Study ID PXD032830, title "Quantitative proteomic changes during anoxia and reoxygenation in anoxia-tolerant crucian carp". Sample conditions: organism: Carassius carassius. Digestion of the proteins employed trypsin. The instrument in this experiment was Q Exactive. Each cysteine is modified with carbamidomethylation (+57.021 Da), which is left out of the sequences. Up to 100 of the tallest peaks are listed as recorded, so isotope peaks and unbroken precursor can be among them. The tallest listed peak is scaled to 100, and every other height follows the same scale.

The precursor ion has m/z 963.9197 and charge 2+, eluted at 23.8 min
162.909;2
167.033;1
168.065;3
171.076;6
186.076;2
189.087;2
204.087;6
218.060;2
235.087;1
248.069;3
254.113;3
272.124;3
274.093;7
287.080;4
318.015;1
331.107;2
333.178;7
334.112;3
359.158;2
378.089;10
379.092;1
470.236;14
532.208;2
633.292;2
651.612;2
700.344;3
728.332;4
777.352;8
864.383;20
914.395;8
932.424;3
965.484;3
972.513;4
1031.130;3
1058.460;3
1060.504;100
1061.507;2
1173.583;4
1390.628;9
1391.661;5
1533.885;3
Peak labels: 333.178 (y3 +GEK); 470.236 (y4 +H); 633.292 (y5 +Y); 777.352 (y7 +GS); 864.383 (y8 +S); 1060.504 (y10 +PV); 1173.583 (y11 +L); 1390.628 (y13 +GC); 189.087 (b2 +ST); 171.076 (b2-18); 272.124 (b3-18); 359.158 (b4-18); 218.060 (internal CG); 248.069 (internal SC); 378.089 (internal CGC); 379.092 (internal CGC iso1); 1061.507 (y10 iso1)
Rank 1: STTSCGCLPVSGSYHGEK (prob. 0.99)
Mods: only the fixed ones | Formula: C78H123N23O30S2 | Theoretical neutral mass: 1925.8248 Da | Bond coverage: 9 of 17 | Measured neutral mass: 1925.825 Da | Order taken from the database: S1-T2, T3-C5, G6-C7, P9-V10, G12-S13, G16-K18